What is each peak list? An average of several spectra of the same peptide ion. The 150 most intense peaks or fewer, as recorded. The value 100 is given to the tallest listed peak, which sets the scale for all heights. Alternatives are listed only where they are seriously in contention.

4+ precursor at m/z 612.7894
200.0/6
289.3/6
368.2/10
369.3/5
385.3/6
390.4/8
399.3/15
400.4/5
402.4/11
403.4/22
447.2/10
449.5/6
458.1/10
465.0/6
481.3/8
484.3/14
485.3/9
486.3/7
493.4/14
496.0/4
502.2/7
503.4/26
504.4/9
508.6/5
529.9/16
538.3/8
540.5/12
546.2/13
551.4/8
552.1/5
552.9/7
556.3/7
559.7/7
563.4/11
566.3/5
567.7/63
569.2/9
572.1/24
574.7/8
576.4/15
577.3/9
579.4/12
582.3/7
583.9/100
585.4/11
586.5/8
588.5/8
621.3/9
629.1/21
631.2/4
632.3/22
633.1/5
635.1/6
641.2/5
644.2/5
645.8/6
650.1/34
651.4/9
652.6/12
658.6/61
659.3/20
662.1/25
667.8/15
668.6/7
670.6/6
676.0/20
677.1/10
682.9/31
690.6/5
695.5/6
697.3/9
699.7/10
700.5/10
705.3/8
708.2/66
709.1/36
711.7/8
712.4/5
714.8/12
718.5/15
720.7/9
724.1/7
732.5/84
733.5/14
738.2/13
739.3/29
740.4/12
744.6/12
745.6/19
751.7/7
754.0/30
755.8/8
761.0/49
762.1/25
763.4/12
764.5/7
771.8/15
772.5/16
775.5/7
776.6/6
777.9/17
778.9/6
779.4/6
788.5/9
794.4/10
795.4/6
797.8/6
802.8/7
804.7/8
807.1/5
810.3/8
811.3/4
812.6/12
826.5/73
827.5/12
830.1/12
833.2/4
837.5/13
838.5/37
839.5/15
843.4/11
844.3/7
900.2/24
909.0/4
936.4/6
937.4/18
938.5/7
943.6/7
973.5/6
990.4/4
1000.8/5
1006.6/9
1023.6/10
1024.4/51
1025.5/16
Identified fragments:
  289.3 y2
  402.4 y3
  503.4 y4
  650.1 y5
  718.5 y12^2
  754.0 y13^2
  546.2 b5
  772.5 b7
  843.4 b8
  572.1 b11^2
  676.0 b13^2
  732.5 b14^2
  761.0 b15^2
  826.5 b16^2
  900.2 b17^2
  1024.4 b19^2
  779.4 y6-H2O
  504.4 y4 iso1
  844.3 b8 iso1
Sequences that fit:
* VPAYDPEAVAEHAIGMM[Oxidation]M[Oxidation]TLNR	favoured
* VPAYDPEAVAEHAIGM[Oxidation]MM[Oxidation]TLNR	outside chance
Source protein: D-lactate dehydrogenase (ldhA, P52643)
Residues: 97-118

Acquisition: Derived from Escherichia coli. For these spectra the fragmentation method was CID. The fragment scans are low resolution (about ±0.5 m/z).